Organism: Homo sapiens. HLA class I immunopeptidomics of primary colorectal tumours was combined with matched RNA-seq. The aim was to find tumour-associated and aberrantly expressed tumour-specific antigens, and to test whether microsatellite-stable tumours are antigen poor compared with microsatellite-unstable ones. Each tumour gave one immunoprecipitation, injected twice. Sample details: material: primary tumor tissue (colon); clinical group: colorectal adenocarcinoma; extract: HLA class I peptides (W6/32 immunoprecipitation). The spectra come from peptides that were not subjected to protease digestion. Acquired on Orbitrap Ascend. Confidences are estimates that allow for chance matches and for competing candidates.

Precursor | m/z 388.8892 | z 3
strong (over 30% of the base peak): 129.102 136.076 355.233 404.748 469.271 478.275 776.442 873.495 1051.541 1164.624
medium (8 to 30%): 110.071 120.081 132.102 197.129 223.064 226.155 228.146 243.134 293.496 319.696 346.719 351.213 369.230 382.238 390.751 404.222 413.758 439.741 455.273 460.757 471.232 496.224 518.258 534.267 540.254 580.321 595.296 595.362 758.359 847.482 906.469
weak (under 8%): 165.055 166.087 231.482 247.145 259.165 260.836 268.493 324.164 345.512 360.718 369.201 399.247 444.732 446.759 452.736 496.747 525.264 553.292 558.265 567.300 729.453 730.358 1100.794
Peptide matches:
1. KYPPVNRKY (0.90)
Mods: none
Molecular formula: C55H85N15O13
Calculated monoisotopic mass: 1163.6451 Da
Error: +0.6 ppm
Intensity explained: 15%
Backbone bonds with an ion: 3 of 8
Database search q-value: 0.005
Identified fragments: Y immonium = 136.076, y4 = 580.321, y6 = 776.442, y7 = 873.495